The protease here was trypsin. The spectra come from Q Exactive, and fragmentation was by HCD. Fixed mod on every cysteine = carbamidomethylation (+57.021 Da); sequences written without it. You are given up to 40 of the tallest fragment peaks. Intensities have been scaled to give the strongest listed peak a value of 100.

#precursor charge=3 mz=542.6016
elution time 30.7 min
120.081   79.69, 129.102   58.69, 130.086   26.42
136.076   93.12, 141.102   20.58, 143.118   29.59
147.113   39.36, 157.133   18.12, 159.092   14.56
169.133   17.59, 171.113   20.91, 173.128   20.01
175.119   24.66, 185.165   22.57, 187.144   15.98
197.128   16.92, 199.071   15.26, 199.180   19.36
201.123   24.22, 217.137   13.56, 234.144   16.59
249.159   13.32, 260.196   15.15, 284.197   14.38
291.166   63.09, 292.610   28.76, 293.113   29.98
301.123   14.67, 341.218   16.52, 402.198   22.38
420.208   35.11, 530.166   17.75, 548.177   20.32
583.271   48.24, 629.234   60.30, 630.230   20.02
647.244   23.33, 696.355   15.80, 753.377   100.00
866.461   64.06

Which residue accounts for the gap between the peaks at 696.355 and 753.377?
The spacing comes out at 57.022. That corresponds to glycine (G), residue mass 57.021.

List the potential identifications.
ESGCNVIIGLYEGSK
Reliability: 99%

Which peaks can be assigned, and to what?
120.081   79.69 unknown, 129.102   58.69 y1-H2O, 130.086   26.42 y1-NH3
136.076   93.12 Imm-Y, 141.102   20.58 unknown, 143.118   29.59 int(IG-CO)
147.113   39.36 y1, 157.133   18.12 unknown, 159.092   14.56 unknown
169.133   17.59 unknown, 171.113   20.91 int(IG), 173.128   20.01 unknown
175.119   24.66 unknown, 185.165   22.57 unknown, 187.144   15.98 unknown
197.128   16.92 unknown, 199.071   15.26 b2-H2O, 199.180   19.36 unknown
201.123   24.22 unknown, 217.137   13.56 unknown, 234.144   16.59 y2
249.159   13.32 unknown, 260.196   15.15 unknown, 284.197   14.38 int(IIG)
291.166   63.09 y3, 292.610   28.76 unknown, 293.113   29.98 int(YE)
301.123   14.67 unknown, 341.218   16.52 unknown, 402.198   22.38 y4-H2O
420.208   35.11 y4, 530.166   17.75 b5-H2O, 548.177   20.32 b5
583.271   48.24 y5, 629.234   60.30 b6-H2O, 630.230   20.02 unknown
647.244   23.33 b6, 696.355   15.80 y6, 753.377   100.00 y7
866.461   64.06 y8

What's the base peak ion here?
m/z 753.377 is due to y7, that is, the last 7 residues (GLYEGSK), charge 1+.